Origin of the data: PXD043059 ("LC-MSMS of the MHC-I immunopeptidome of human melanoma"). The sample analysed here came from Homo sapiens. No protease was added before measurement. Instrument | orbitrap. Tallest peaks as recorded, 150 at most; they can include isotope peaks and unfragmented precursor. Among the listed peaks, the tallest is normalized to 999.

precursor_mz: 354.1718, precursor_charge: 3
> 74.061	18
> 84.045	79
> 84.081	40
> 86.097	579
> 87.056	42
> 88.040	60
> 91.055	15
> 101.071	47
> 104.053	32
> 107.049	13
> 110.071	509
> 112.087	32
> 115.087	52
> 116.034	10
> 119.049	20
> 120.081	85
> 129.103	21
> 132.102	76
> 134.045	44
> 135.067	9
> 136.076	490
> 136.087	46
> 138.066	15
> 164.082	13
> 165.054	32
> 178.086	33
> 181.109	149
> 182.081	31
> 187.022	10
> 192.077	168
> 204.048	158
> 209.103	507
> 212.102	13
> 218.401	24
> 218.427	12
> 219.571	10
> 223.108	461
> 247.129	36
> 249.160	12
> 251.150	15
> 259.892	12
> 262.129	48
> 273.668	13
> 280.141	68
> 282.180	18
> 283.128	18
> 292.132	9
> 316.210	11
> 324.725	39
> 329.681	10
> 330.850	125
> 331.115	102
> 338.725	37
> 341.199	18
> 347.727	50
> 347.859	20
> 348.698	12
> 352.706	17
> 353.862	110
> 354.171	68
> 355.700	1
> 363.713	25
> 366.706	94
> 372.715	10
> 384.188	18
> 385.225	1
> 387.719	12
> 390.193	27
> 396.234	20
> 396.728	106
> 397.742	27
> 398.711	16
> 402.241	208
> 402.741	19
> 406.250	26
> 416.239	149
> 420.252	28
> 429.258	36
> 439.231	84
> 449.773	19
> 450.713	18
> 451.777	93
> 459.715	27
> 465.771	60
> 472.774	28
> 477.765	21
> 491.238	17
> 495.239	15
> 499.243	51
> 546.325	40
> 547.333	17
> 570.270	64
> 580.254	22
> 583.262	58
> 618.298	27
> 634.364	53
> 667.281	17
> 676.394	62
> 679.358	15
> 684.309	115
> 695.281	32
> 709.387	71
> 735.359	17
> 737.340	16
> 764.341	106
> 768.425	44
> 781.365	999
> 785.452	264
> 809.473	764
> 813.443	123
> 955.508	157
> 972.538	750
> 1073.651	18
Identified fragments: 182.081 y1, 283.128 y2, 439.231 y3, 570.270 y4, 684.309 y5, 781.365 y6, 459.715 y7^2+, 495.239 y8^2+, 280.141 b3, 491.238 b5, 667.281 y5-17, 764.341 y6-17, 450.713 y7-18^2+, 262.129 b3-18, 115.087 a2, 354.171 precursor^3+, 499.243 internal PNMR, 74.061 Imm-T, 87.056 Imm-N, 104.053 Imm-M, 110.071 Imm-H, 112.087 Imm-R-17, 136.076 Imm-Y
What it could be:
  AAHPNMRTY - very high
Mods: none
Chemical formula: C45H69N15O13S
Calculated mass: 1059.4920 Da
Bond coverage: 8 of 8
Species: Homo sapiens